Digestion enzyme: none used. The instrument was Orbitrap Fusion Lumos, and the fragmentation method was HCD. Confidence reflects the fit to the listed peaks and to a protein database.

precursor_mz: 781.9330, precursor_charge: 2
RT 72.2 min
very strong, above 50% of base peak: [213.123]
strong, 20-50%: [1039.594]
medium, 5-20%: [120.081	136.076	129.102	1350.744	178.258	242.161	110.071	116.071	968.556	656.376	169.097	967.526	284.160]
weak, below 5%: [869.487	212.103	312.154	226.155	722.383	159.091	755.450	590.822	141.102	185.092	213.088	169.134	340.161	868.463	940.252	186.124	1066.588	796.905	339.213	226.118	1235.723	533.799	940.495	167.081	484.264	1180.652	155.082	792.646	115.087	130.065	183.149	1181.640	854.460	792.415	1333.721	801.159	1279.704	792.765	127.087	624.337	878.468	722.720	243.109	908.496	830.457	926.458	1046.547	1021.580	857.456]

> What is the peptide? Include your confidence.
DPVPKSPFVVNVAPP (high, 99%)

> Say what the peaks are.
ion	m/z
y(1)	116.071
y(2)	213.123
y(3)	284.160
b(2)	213.088
b(3)	312.154
b(6)	624.337
b(8)	868.463
b(9)	967.526
b(9)++	484.264
b(10)	1066.588
b(10)++	533.799
b(11)++	590.822
b(12)	1279.704
b(13)	1350.744
b(13)-NH3	1333.721
a(2)	185.092
internal AP-CO	141.102
internal AP	169.097
internal PK	226.155
internal PKSPFV	656.376
Imm-F	120.081